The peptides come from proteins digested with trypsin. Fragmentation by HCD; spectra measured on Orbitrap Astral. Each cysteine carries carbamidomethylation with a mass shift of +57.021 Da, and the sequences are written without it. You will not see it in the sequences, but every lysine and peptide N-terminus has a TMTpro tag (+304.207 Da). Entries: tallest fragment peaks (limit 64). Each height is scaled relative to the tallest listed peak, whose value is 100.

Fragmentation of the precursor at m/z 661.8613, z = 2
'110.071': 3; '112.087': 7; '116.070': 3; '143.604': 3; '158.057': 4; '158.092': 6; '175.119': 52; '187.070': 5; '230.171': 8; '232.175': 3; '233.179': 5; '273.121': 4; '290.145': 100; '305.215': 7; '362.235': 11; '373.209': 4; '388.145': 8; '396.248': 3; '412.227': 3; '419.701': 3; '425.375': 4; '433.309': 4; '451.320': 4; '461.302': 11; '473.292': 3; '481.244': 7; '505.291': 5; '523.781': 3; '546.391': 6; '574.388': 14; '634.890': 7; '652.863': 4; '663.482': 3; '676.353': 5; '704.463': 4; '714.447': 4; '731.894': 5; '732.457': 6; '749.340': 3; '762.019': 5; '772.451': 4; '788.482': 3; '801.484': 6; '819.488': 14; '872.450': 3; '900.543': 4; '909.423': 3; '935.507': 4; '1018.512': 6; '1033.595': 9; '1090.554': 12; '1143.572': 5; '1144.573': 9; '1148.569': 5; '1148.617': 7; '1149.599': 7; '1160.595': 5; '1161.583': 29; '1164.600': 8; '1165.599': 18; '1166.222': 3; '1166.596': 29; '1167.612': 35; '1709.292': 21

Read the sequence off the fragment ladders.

The precursor is at m/z 661.8613, its charge is 2+, and its neutral mass is 1321.708 Da.

y series, read from the C-terminus, beginning at water plus a proton (19.018):
y1 175.119: +156.101 = R
y2 290.145: +115.026 = D
y? 749.340: +459.195 = an open gap
Intact peptide (MH+) less the final y ion: 573.38 = a gap that fits L/I + R, after taking off the terminal +304.21 (order open)

b series read N-terminus first; origin at a proton (1.007):
b1 362.235: +361.228 = G with the terminal +304.21
b2 461.302: +99.067 = V
b3 574.388: +113.086 = L/I
b5 732.457: +158.069 = a gap that fits A + S, or G + T (order open)
b6 819.488: +87.031 = S
b? 1148.617: +329.129 = an open gap
MH+ less water exceeds the last b ion by 156.09, corresponding to R

b 819.488 plus y 290.145 differs from the neutral mass plus two protons by 214.09 = a gap that fits D + V (order open)

Together the steps give GVL[158.069]S[214.09]DR, with each open stretch written as its mass. Leu and Ile weigh the same, so both are written L.

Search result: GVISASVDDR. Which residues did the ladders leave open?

158.069 Da is SA, whose residues add up to 158.069.
214.09 Da is VD, whose residues add up to 214.095.
Peptide mass: 1321.716 Da (calculated).

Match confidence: 99%
Peak identities: [(112.09, "immonium R-NH3"), (158.09, "y1-NH3"), (175.12, "y1"), (273.12, "y2-NH3"), (290.15, "y2"), (305.22, "intact tag"), (362.24, "b1"), (388.15, "y3-NH3"), (433.31, "a2"), (461.30, "b2"), (546.39, "a3"), (574.39, "b3"), (652.86, "precursor-H2O^2"), (704.46, "a5"), (714.45, "b5-H2O"), (732.46, "b5"), (749.34, "y7"), (801.48, "b6-H2O"), (819.49, "b6"), (900.54, "b7-H2O"), (1148.62, "b9")]